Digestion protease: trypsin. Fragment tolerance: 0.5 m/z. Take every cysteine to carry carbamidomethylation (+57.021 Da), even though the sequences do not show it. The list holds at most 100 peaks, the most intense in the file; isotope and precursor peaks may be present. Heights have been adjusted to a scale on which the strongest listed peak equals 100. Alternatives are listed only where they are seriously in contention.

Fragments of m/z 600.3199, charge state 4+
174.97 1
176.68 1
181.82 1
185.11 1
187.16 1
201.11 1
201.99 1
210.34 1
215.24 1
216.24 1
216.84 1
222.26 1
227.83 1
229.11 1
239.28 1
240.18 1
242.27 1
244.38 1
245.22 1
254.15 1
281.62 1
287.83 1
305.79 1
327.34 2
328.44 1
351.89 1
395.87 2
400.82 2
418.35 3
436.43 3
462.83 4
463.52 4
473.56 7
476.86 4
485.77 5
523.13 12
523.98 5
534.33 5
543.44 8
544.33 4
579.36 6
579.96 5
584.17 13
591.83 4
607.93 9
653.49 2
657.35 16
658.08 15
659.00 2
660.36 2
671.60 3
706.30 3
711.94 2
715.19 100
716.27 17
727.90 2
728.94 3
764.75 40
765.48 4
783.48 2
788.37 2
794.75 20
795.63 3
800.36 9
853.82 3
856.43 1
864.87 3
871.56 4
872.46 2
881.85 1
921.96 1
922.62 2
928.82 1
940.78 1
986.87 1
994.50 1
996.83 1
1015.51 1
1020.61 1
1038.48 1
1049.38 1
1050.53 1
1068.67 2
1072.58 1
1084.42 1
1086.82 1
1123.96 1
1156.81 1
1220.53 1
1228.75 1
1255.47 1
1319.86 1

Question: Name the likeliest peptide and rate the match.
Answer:
#1 QKLSVDEAVDVGLVNEELRER [confident]

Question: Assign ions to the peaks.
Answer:
- b8++, 436.43
- b9++, 485.77
- y8++, 523.13
- b10-H2O++, 534.33
- b10++, 543.44
- y9++, 579.36
- b11-H2O++ or b11-NH3++, 584.17
- y10++, 607.93
- y11++, 657.35
- y12++, 715.19
- y13++, 764.75
- b7-NH3, 783.48
- b7, 800.36
- b8, 871.56
- b8 13C, 872.46

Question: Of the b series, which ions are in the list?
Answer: b7, b8, b9 and b10.

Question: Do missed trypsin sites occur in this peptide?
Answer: 2, namely after K2 and R19.